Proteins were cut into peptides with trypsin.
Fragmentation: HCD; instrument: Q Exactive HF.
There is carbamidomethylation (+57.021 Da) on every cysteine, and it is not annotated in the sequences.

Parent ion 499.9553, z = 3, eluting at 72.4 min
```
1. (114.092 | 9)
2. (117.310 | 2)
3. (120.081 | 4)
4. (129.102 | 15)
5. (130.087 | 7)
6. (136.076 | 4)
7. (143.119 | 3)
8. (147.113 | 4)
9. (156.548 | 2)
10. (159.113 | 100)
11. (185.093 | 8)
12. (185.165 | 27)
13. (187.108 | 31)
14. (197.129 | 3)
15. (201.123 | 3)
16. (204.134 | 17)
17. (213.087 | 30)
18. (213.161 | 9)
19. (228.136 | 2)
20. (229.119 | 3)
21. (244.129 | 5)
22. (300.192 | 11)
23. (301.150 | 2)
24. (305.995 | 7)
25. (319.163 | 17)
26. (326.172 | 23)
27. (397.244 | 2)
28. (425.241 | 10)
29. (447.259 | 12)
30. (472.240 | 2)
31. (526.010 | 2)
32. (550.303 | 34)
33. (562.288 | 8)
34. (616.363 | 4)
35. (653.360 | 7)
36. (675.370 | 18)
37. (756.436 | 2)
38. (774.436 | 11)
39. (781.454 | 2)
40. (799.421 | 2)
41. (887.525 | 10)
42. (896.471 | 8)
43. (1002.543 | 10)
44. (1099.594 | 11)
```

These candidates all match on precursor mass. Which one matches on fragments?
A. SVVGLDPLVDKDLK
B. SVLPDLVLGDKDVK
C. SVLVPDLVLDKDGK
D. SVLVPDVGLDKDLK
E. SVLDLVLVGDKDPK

SVLVPDLVLDKDGK, option C.

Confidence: almost certain
Explained peaks:
- 129.102: y1-H2O
- 130.087: y1-NH3
- 147.113: y1
- 159.113: a2
- 185.093: int PD-CO
- 185.165: int VL-CO
- 187.108: b2
- 197.129: int VP
- 201.123: int DL-CO
- 204.134: y2
- 213.087: int PD
- 213.161: int VL
- 229.119: int DL
- 244.129: int DK
- 300.192: b3
- 301.150: y3-H2O
- 319.163: y3
- 326.172: int PDL
- 425.241: int LVPD
- 447.259: y4
- 472.240: int LDKD
- 550.303: y10++
- 562.288: y5
- 675.370: y6
- 756.436: y7-H2O
- 774.436: y7
- 887.525: y8
- 1002.543: y9
- 1099.594: y10